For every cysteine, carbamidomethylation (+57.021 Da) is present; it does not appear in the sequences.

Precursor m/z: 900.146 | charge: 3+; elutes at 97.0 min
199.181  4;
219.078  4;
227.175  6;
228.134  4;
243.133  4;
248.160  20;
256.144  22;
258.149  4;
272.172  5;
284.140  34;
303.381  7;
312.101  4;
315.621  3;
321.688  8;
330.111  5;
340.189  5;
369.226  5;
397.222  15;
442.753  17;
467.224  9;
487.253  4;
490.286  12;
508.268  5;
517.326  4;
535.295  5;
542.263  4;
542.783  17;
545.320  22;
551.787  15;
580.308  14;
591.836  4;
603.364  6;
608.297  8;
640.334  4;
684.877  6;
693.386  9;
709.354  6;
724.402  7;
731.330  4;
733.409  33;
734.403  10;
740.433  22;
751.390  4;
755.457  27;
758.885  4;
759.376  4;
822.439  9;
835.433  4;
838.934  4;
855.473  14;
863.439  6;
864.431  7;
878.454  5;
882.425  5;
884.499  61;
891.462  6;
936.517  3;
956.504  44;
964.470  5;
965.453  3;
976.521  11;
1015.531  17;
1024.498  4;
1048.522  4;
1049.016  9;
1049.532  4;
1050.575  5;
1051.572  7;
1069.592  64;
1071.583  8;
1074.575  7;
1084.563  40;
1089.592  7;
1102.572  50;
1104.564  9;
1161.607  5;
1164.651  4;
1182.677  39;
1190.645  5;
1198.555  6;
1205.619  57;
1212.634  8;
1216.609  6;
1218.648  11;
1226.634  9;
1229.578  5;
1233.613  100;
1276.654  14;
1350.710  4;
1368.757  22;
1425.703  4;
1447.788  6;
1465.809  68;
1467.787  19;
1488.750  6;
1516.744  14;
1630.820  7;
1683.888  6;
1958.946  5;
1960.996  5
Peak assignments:
| m/z | ion |
|---|---|
| 248.160 | y2 +TK |
| 490.286 | y4 +LE |
| 603.364 | y5 +I |
| 740.433 | y6 +H |
| 855.473 | y7 +D |
| 956.504 | y8 +T |
| 1069.592 | y9 +L |
| 535.295 | y9²⁺ |
| 1182.677 | y10 +I |
| 591.836 | y10²⁺ |
| 1368.757 | y11 +W |
| 684.877 | y11²⁺ |
| 1465.809 | y12 +P |
| 733.409 | y12²⁺ |
| 1683.888 | y14 +SM |
| 545.320 | b4 |
| 321.688 | b5²⁺ +P |
| 755.457 | b6 +I |
| 884.499 | b7 +E |
| 442.753 | b7²⁺ |
| 1015.531 | b8 +M |
| 508.268 | b8²⁺ |
| 1102.572 | b9 +S |
| 551.787 | b9²⁺ |
| 1233.613 | b10 +M |
| 1516.744 | b12 +PW |
| 758.885 | b12²⁺ |
| 1048.522 | b17²⁺ |
| 1161.607 | b19²⁺ +IL |
| 1276.654 | b21²⁺ +ET |
| 1051.572 | y9-H2O |
| 1164.651 | y10-H2O |
| 1447.788 | y12-H2O |
| 724.402 | y12-H2O²⁺ |
| 369.226 | b6-H2O²⁺ |
| 1084.563 | b9-H2O |
| 542.783 | b9-H2O²⁺ |
| 1216.609 | b10-NH3 |
| 608.297 | b10-H2O²⁺ |
| 863.439 | b14-NH3²⁺ |
| 517.326 | a4 |
| 1074.575 | a9 |
| 1205.619 | a10 |
| 1488.750 | a12 |
| 199.181 | internal-IL-CO |
| 219.078 | internal-MS |
| 227.175 | internal-IL |
| 243.133 | internal-IE |
| 256.144 | internal-PW-CO |
| 284.140 | internal-PW |
| 340.189 | internal-PIE |
| 397.222 | internal-PWI |
| 467.224 | internal-LTDH |
| 487.253 | internal-FPIE |
| 1049.016 | b17²⁺+i |
Candidate: RIQFPIEMSMPWILTDHILETK - high
Monoisotopic mass: 2697.4023 Da | Backbone bonds with an ion: 18 of 21 | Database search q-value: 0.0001 | Neutral mass: 2697.416 Da | Stretches of unproven order: R1-F4

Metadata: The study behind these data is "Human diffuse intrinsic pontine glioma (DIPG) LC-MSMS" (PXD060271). Sample organism: Homo sapiens. Conditions of this sample: material: cells; extract: anti-Flag immunoprecipitation. The protein sample was treated with trypsin for digestion. Spectra were recorded on Q Exactive HF using HCD fragmentation.